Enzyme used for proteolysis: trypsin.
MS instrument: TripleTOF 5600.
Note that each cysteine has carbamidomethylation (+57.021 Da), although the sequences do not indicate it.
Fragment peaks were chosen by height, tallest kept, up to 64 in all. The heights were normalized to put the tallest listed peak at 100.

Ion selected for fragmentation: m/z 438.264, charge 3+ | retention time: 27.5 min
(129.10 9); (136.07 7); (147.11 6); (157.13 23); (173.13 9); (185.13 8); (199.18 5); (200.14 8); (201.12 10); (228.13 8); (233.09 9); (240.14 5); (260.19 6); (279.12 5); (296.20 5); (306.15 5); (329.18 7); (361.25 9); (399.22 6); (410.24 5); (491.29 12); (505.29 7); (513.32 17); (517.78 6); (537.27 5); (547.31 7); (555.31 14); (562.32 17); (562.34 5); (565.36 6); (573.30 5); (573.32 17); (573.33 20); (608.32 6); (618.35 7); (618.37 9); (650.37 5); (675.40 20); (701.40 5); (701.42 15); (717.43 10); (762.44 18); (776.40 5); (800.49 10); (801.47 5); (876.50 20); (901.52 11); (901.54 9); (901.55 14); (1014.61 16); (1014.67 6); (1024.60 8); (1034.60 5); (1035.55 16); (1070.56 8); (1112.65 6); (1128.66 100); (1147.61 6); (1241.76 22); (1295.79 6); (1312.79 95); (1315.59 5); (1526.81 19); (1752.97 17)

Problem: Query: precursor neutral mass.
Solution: 1311.770 Da, obtained as 3 × (m/z − 1.00728).

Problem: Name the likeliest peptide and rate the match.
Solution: ALNLTVKPDTLK
Match probability: 99%
Lower-ranked matches: nothing close

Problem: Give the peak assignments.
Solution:
* 147.11 = y1+
* 260.19 = y2+
* 361.25 = y3+
* 573.32 = y5+
* 701.42 = y6+
* 800.49 = y7+
* 901.54 = y8+
* 1014.61 = y9+
* 1128.66 = y10+
* 1241.76 = y11+
* 185.13 = b2+
* 129.10 = y1-H2O+
* 555.31 = y5-H2O+
* 157.13 = a2+
* 1312.79 = precursor+
* 329.18 = NLT internal